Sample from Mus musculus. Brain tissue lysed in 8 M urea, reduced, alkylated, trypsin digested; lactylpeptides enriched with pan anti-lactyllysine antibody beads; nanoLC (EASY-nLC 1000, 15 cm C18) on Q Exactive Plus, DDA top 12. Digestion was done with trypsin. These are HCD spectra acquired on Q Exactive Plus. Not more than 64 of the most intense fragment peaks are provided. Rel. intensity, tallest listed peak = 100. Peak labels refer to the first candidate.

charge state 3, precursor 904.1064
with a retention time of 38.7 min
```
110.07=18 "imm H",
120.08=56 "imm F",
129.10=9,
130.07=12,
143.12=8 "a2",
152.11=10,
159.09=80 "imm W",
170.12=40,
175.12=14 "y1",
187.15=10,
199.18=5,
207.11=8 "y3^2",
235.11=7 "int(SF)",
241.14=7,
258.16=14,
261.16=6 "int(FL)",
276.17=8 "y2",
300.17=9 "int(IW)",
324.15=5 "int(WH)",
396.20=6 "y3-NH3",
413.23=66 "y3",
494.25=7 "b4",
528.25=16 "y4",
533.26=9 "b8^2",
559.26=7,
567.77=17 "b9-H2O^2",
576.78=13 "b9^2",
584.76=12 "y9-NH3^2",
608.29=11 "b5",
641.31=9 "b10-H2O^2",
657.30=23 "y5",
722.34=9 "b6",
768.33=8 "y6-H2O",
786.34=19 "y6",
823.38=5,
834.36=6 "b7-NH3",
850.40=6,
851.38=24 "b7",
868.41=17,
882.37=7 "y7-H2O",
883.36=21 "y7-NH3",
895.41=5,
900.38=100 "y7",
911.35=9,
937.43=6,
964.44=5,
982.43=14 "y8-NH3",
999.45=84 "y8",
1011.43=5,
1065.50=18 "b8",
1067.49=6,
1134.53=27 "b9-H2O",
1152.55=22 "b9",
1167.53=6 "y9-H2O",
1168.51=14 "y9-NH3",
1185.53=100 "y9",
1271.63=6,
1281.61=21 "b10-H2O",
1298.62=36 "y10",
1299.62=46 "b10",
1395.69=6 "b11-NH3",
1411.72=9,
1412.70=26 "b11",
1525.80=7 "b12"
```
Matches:
#1 GIWHNNEK(hib)SFLIWVNEEDHTR [90%]
PTMs: hydroxyisobutyrylation on K8; Calculated monoisotopic mass: 2709.2936 Da; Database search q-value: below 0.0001; Protein match: Creatine kinase U-type, mitochondrial (Ckmt1, P30275); Protein positions: 250-270; Species: Mus musculus; Stretches of unproven order: G1-H4